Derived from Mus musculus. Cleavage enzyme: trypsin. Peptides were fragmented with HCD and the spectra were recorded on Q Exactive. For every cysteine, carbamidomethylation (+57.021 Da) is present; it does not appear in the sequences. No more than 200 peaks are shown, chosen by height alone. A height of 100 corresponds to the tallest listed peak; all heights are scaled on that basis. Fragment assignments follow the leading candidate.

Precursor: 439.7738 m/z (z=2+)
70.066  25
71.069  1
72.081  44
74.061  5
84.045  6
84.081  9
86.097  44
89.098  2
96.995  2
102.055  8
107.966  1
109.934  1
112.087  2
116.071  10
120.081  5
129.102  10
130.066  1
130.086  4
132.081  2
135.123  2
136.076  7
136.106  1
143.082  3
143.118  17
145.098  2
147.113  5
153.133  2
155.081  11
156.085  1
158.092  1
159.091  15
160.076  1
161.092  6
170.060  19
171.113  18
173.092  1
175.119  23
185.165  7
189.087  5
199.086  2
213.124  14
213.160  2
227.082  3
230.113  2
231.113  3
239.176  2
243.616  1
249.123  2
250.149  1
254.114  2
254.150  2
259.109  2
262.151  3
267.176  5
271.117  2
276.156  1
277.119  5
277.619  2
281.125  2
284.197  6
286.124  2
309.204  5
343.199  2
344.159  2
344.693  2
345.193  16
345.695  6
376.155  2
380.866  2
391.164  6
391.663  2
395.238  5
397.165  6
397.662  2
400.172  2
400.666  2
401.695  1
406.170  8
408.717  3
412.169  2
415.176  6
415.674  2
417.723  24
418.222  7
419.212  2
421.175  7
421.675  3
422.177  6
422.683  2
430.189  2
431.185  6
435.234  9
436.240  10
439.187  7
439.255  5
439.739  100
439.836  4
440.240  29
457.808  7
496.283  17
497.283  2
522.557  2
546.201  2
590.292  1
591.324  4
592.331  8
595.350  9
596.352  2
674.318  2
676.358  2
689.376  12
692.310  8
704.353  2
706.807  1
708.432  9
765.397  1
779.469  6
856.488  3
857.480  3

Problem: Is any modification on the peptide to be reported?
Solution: Yes. Modification list: a heavy SILAC label on K9.

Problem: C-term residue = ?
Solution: Lysine, symbol K.

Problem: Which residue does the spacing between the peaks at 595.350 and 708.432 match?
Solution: The distance between the peaks is 113.082, which fits the residue mass of leucine or isoleucine (L/I), 113.084.

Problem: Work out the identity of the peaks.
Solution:
| m/z | ion |
|---|---|
| 72.081 | imm V |
| 74.061 | imm T |
| 86.097 | imm L/I |
| 135.123 | y1-H2O |
| 136.106 | y1-NH3 |
| 143.118 | a2 |
| 153.133 | y1 |
| 171.113 | b2 |
| 230.113 | internal-TGA |
| 250.149 | y2-NH3 |
| 267.176 | y2 |
| 284.197 | b3 |
| 344.159 | internal-TGAN |
| 395.238 | y4 |
| 496.283 | y5 |
| 497.283 | y5 iso1 |
| 595.350 | y6 |
| 596.352 | y6 iso1 |
| 708.432 | y7 |
| 779.469 | y8 |

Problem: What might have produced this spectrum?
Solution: VALVTGANK[Label:13C(6)] [near certain, 99%]

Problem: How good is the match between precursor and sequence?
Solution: Referenced to the computed m/z of 439.7737, the error is +0.2 ppm.

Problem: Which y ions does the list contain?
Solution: y1, y2, y4, y5, y6, y7 and y8.

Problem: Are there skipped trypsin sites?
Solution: Count: 0.